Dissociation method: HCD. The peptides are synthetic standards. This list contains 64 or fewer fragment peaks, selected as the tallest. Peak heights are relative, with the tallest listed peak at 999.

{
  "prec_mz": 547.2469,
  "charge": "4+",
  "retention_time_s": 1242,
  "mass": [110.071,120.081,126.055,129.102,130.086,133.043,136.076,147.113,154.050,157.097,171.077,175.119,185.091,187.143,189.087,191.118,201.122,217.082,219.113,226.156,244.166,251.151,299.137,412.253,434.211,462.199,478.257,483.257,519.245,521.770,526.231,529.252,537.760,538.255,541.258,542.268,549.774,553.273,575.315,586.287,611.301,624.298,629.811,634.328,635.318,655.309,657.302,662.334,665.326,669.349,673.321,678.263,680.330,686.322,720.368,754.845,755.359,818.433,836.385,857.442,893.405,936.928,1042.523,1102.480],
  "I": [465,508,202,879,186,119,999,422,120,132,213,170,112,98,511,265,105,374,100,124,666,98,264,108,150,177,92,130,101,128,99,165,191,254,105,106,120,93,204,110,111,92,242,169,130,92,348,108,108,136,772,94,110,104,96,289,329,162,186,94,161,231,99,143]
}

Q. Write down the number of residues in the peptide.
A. 19 residues.

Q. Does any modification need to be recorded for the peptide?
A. No, nothing to report.

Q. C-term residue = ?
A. Lysine (K).

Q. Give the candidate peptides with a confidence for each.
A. SEPSNYYSSESHKDYPAPK
Conf.: 0.99
Next best: none

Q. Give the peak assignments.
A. 110.071 [H immonium] | 129.102 [y1-H2O] | 130.086 [y1-NH3] | 136.076 [Y immonium] | 147.113 [y1] | 157.097 [PS-CO internal] | 185.091 [PS internal] | 189.087 [a2] | 217.082 [b2] | 226.156 [y2-H2O] | 244.166 [y2] | 299.137 [PSN internal] | 412.253 [y4] | 462.199 [PSNY internal] | 478.257 [y8++] | 521.770 [y9++] | 575.315 [y5] | 586.287 [y10++] | 629.811 [y11++] | 657.302 [y17+++] | 673.321 [y12++] | 678.263 [b6] | 754.845 [y13++] | 818.433 [y7] | 836.385 [y14++] | 893.405 [y15++] | 936.928 [y16++] | 1042.523 [y9]

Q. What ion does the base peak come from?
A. For m/z 136.076, the assignment is Y immonium: the immonium ion of tyrosine.

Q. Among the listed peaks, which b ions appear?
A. b2 and b6.

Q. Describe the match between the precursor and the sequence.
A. Calc. m/z 547.2473, error -0.7 ppm.

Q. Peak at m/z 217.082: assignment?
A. What appears at m/z 217.082 is b2, namely the first 2 residues (SE), charge 1+.